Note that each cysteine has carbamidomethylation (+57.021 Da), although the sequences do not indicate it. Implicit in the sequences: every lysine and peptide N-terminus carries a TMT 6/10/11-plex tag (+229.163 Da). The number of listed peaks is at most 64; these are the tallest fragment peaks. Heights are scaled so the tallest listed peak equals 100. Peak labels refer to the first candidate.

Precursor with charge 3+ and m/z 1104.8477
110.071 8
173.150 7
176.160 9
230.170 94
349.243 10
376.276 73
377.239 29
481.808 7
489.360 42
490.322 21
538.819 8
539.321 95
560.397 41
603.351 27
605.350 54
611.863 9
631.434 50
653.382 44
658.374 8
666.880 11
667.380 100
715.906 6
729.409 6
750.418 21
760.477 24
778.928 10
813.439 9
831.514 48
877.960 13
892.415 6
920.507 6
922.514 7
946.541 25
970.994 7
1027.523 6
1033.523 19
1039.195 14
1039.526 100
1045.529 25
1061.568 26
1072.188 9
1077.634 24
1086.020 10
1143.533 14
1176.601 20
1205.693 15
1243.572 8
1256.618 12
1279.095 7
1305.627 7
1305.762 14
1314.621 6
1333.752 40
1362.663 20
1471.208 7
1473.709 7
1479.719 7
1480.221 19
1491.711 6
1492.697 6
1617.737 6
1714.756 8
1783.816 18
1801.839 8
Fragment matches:
whole tag: 230.170
a_1: 349.243
y_1: 376.276
b_1: 377.239
b_4²⁺: 481.808
y_2: 489.360
b_2: 490.322
b_5²⁺: 539.321
y_3: 560.397
b_6²⁺: 603.351
b_3: 605.350
y_4: 631.434
b_7-H2O²⁺: 658.374
b_7²⁺: 667.380
b_8²⁺: 715.906
KDQQ internal: 729.409
b_9-H3PO4²⁺: 750.418
y_5: 760.477
b_10-H3PO4²⁺: 778.928
y_6: 831.514
y_7: 946.541
y_8: 1061.568
parent-H3PO4³⁺: 1072.188
b_5: 1077.634
y_9: 1176.601
b_6: 1205.693
y_10: 1305.627
a_7: 1305.762
b_7: 1333.752
y_11: 1362.663
y_12: 1491.711
y_14-H3PO4: 1617.737
Candidates:
#1 FIDKDQQPS(+79.97)GS(+79.97)EGEDDDAEAALK | almost certain, 99%
Modified residues: phosphorylation on S9 and phosphorylation on S11; Molecular formula: C126[13C]12H219N30[15N]3O56P2; Explained intensity: 69%; Bonds covered: 20 of 22; Neutral mass: 3311.521 Da; Order not fixed by the main ion series: S9-S11

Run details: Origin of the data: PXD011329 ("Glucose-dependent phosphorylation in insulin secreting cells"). The sample is from Rattus norvegicus. Conditions of this sample: strain: INS-1E; material: cell lysate; medium: Krebs-Ringer bicarbonate HEPES buffer; extract: TiO2 phosphopeptide-enriched; multiplexed conditions: high glucose 16.7 mM and low glucose 2.5 mM at 5, 30 and 60 min. Digestion of the proteins employed trypsin. Instrument used: LTQ Orbitrap Elite.